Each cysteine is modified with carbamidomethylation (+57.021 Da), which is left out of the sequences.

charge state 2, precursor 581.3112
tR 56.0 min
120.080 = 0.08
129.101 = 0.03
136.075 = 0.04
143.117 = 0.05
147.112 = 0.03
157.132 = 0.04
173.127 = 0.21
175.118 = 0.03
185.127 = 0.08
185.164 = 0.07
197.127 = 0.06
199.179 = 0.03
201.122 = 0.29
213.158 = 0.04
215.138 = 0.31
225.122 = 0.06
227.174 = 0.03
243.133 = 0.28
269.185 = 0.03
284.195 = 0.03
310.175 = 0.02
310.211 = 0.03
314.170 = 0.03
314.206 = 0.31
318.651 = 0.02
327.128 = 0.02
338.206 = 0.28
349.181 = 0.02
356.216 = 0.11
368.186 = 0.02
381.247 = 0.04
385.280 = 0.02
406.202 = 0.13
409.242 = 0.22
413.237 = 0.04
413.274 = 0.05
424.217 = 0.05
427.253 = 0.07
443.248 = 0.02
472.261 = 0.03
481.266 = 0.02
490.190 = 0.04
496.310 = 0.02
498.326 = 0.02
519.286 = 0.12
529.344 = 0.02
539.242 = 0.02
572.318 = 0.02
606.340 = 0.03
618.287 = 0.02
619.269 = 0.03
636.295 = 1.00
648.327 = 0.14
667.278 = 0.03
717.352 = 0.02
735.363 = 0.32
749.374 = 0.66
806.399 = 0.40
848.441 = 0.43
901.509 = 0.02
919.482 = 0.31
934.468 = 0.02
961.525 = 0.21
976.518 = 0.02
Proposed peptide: ELLAVPDNYK
Assignment confidence: high, 99%
Other candidates: n/a
Chemical formula: C53H84N12O17
Bond coverage: 8 of 9
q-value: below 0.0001
Protein match: Phosphoserine aminotransferase (PSAT1, Q9Y617)
Protein positions: 62-71
Species: Homo sapiens
Precursor neutral mass: 1160.608 Da
Identified fragments:
129.101 y1-H2O
136.075 Y immonium
147.112 y1
157.132 LA-CO internal
185.127 LA internal
197.127 VP internal
199.179 LL-CO internal
215.138 a2
225.122 b2-H2O
227.174 LL internal
243.133 b2
284.195 LAV internal
310.175 y2
318.651 y5²⁺
327.128 PDN internal
338.206 b3-H2O
356.216 b3
368.186 y6²⁺
381.247 LAVP internal
409.242 b4-H2O
424.217 y3
427.253 b4
490.190 PDNY internal
539.242 y4
618.287 y5-H2O
619.269 y5-NH3
636.295 y5
717.352 y6-H2O
735.363 y6
806.399 y7
919.482 y8

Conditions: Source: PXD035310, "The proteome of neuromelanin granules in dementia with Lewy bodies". Origin (species): Homo sapiens. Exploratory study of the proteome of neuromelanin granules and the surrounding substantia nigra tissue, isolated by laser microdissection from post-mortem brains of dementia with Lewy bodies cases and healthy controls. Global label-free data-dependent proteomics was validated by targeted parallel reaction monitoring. Enzyme: trypsin. The mass spectrometer used was Orbitrap Fusion Lumos, with HCD as the fragmentation method.